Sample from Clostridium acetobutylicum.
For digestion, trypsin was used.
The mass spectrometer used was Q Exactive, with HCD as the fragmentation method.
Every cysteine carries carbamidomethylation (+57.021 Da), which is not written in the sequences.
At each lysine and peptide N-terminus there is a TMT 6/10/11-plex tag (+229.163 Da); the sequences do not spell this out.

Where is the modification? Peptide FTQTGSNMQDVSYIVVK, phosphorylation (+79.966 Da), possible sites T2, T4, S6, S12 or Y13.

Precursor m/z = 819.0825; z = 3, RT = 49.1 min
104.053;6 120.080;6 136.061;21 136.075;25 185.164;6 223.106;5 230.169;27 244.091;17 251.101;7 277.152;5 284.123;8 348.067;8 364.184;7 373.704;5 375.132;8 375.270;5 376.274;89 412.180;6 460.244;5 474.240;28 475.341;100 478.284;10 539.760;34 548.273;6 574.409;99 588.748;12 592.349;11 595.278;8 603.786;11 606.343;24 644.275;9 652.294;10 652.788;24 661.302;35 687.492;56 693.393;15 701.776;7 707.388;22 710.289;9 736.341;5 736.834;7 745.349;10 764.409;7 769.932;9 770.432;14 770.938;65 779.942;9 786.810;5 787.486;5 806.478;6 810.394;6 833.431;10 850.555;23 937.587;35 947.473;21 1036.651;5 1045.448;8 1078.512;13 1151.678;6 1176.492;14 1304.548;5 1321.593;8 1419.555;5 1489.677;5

Modification at S6 explains b4 at 707.388 and b5 at 764.409; modification at T4 does not. A modification at S6 accounts for b2 at 478.284, b3 at 606.343 and b4 at 707.388, whereas one at T2 does not. The ions y6 at 937.587, b7 at 1045.448 and b8 at 1176.492 fit S6 and not S12. The peptide is FTQTGS[Phospho]NMQDVSYIVVK, with the modification on S6.

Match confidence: firm
Ions assigned: y1 at 376.274 | y2 at 475.341 | y3 at 574.409 | y4 at 687.492 | y5 at 850.555 | y6 at 937.587 | y7 at 1036.651 | y8 at 1151.678 | b2 at 478.284 | b3 at 606.343 | b4 at 707.388 | b5 at 764.409 | b7 at 1045.448 | b8 at 1176.492 | b9 at 1304.548 | b6-H3PO4 at 833.431 | b7-H3PO4 at 947.473 | b8-H3PO4 at 1078.512 | b10-H3PO4 at 1321.593 | int. SY-CO at 223.106 | int. QD at 244.091 | int. SY at 251.101 | int. YI at 277.152 | int. SYI at 364.184 | int. MQD at 375.132 | immonium M at 104.053 | immonium F at 120.080 | immonium Y at 136.075 | whole tag at 230.169